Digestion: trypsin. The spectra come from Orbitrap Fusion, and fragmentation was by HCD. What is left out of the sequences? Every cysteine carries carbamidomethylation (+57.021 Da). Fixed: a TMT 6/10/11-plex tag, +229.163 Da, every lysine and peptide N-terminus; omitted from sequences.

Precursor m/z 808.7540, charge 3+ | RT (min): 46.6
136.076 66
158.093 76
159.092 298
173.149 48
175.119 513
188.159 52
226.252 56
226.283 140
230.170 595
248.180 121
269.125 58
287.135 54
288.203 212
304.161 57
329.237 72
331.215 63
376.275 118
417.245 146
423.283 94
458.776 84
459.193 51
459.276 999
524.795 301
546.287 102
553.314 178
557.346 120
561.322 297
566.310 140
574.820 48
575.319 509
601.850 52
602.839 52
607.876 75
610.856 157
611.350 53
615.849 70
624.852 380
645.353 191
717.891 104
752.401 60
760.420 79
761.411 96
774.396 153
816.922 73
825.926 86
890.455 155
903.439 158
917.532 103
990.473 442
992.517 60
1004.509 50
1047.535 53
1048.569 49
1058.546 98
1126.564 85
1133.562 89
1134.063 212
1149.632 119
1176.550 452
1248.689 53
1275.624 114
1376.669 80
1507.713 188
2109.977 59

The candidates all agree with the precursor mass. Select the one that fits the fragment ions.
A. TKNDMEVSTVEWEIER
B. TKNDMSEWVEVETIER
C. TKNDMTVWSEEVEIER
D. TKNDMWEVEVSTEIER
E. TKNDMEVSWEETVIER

Candidate C.

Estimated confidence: 99%
Assignments: [(158.093, "y(1)-NH3"), (159.092, "Imm-W"), (175.119, "y(1)"), (230.170, "cleaved tag"), (287.135, "y(2)-NH3"), (304.161, "y(2)"), (331.215, "b(1)"), (417.245, "y(3)"), (459.276, "b(4)++"), (524.795, "b(5)++"), (546.287, "y(4)"), (566.310, "b(6)-H2O++"), (575.319, "b(6)++"), (615.849, "b(7)-H2O++"), (624.852, "b(7)++"), (645.353, "y(5)"), (717.891, "b(8)++"), (752.401, "b(9)-H2O++"), (761.411, "b(9)++"), (774.396, "y(6)"), (816.922, "b(10)-H2O++"), (825.926, "b(10)++"), (890.455, "b(11)++"), (903.439, "y(7)"), (917.532, "b(4)"), (990.473, "y(8)"), (1004.509, "b(13)++"), (1047.535, "y(15)++"), (1048.569, "b(5)"), (1149.632, "b(6)"), (1176.550, "y(9)"), (1248.689, "b(7)"), (1275.624, "y(10)"), (1376.669, "y(11)"), (1507.713, "y(12)")]